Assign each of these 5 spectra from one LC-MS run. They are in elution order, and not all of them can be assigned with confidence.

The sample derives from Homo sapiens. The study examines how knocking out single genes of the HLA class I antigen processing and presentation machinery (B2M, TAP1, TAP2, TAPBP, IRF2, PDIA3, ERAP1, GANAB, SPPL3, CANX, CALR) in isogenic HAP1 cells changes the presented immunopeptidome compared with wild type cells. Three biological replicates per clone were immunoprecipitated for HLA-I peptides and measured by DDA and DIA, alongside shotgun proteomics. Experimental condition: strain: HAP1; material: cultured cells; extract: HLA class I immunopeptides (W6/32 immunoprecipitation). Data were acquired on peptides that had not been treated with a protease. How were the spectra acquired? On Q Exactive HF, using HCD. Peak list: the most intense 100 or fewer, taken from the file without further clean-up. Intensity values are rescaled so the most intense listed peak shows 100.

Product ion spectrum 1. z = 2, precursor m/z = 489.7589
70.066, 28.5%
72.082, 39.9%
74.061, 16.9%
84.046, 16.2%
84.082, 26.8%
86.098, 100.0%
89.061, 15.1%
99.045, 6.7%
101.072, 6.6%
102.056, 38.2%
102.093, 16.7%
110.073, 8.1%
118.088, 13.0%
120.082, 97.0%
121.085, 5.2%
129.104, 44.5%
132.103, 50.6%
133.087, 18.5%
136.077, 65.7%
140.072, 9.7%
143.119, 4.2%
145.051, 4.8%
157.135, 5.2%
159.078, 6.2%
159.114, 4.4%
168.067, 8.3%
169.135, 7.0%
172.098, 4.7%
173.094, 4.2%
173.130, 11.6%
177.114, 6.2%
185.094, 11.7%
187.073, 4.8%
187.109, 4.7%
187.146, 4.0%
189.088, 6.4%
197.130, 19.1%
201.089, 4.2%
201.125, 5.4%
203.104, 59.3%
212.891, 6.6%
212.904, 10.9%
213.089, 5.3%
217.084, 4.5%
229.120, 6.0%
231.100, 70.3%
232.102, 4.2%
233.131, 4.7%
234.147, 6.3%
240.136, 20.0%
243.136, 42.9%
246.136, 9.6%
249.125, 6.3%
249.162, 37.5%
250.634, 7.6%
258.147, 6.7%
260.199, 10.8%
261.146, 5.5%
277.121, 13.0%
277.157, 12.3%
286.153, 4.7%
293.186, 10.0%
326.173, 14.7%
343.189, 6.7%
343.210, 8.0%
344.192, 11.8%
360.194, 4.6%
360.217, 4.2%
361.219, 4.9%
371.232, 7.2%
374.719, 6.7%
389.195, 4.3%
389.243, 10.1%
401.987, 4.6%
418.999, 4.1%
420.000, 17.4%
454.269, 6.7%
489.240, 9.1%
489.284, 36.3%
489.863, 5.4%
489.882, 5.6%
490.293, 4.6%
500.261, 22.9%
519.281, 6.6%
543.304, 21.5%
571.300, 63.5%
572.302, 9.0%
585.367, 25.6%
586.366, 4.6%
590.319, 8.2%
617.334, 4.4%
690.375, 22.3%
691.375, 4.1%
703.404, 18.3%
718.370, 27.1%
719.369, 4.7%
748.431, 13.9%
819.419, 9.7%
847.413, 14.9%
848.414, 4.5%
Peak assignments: -
Best match: not identified
Precursor neutral mass: 977.503 Da

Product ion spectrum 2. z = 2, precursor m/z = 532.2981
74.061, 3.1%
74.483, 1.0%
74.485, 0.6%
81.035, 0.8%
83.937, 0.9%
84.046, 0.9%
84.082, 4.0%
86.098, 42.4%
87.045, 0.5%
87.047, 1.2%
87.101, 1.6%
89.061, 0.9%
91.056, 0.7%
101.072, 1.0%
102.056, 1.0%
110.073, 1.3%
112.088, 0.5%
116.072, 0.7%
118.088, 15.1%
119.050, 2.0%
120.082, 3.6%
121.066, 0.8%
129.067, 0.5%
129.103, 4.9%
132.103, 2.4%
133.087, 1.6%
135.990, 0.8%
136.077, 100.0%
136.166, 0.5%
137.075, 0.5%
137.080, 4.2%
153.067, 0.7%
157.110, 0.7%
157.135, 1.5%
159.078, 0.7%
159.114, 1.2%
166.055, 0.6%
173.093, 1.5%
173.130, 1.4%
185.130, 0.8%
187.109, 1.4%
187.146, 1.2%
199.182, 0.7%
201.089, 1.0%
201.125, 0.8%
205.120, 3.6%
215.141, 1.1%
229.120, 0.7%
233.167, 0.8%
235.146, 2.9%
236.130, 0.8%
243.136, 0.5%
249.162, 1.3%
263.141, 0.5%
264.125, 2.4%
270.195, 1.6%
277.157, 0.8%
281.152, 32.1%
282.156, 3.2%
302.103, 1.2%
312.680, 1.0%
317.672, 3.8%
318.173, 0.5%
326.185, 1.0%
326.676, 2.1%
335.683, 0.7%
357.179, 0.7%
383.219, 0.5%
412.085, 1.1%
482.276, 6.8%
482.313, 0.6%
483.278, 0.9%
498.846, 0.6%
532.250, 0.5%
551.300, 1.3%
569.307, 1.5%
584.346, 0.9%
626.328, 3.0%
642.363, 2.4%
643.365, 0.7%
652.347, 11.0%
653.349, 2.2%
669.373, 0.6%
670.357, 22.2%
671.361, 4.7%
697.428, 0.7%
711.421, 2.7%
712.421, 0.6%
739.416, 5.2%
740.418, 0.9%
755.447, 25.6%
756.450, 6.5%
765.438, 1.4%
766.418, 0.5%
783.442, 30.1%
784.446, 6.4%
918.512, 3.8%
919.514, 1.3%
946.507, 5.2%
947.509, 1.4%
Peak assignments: -
Best match: not identified
Precursor neutral mass: 1062.582 Da

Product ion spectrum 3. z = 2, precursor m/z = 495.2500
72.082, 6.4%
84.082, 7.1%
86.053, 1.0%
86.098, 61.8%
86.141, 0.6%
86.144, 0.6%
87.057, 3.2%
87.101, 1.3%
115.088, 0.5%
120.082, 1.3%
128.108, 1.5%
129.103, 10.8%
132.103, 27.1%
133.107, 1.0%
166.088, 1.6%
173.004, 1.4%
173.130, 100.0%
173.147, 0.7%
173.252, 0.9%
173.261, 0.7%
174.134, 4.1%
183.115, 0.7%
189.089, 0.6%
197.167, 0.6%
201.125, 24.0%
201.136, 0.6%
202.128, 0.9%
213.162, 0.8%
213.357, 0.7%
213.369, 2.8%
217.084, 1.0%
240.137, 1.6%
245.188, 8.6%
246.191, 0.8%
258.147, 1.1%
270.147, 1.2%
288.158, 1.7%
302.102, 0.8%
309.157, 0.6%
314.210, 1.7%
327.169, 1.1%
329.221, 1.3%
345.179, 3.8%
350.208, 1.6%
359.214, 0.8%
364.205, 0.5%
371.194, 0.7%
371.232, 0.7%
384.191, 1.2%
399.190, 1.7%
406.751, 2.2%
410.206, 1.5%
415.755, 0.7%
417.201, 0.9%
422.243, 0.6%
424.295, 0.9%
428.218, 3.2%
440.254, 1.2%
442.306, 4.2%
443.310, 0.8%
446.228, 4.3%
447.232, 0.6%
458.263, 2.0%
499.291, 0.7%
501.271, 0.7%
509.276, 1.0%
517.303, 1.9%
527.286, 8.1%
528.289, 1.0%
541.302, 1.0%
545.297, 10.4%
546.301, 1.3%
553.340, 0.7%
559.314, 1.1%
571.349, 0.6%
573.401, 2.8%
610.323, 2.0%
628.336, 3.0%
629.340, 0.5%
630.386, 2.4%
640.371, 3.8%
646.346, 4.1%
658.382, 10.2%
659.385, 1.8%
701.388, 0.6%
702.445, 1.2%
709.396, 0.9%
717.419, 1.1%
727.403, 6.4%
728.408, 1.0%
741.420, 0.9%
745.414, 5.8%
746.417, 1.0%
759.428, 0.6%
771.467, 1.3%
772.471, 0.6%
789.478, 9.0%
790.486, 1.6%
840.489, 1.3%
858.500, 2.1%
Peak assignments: -
Best match: none found
Precursor neutral mass: 988.485 Da

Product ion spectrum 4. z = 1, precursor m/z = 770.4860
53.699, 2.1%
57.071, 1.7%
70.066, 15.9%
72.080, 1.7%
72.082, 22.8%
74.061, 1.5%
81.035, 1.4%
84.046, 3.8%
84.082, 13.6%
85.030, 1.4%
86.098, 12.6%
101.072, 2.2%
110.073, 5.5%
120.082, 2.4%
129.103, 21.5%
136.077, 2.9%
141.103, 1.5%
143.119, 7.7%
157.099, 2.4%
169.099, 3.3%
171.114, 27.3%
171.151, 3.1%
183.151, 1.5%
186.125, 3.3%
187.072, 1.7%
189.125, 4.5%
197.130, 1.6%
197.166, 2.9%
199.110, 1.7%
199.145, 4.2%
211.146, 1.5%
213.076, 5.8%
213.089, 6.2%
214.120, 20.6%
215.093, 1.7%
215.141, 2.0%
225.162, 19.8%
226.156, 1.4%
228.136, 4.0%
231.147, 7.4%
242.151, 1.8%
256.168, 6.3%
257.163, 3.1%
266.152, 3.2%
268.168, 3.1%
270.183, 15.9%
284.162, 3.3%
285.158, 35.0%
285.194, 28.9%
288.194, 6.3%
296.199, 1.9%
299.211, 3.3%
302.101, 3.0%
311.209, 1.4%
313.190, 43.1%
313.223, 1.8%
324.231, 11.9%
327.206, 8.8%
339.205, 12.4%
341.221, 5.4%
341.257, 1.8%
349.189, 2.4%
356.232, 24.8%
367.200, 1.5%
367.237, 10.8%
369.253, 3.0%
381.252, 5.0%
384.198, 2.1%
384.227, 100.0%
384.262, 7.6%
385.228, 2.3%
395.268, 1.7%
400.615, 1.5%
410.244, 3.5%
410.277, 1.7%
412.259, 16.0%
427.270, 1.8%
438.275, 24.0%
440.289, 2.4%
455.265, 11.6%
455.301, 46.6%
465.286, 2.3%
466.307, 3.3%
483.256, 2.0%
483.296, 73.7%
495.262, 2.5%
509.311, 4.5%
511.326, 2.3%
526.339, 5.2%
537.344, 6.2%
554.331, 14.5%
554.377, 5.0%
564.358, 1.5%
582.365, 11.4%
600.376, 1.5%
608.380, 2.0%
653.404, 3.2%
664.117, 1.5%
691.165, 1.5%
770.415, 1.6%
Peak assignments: y2 189.13, y3 288.19, b2 199.15, b3 256.17, b4 327.21, b5 384.23, b6 483.30, b7 582.37, y2-H2O 171.11, y3-H2O 270.18, y4-H2O 369.25, b6-H2O 465.29, b7-H2O 564.36, a2 171.15, a4 299.21, a5 356.23, a6 455.30, a7 554.38, internal VGA 228.14, internal VGAG 285.16, internal GVVG 313.19, V immonium 72.08, L/I immonium 86.10, b5 iso1 385.23
Best match: VVGAGVVGL [0.60] or GVVAGVVAV [0.15] or AVVGGVVAV [0.10] or VVGGLGVAV [0.05]
More than one sequence is compatible with the scan.
Precursor neutral mass: 769.479 Da

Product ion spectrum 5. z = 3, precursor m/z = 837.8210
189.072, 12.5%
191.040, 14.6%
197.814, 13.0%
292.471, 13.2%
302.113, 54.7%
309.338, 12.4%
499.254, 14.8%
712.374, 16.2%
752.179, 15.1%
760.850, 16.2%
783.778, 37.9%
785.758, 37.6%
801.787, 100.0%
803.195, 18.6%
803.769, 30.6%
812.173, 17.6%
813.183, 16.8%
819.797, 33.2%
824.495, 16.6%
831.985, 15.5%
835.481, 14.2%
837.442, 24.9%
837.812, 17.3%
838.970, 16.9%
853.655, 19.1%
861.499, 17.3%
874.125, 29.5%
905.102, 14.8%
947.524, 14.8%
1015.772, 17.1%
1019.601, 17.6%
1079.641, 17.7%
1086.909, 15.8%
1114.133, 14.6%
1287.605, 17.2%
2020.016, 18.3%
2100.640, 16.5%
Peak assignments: -
Best match: none found
Precursor neutral mass: 2510.441 Da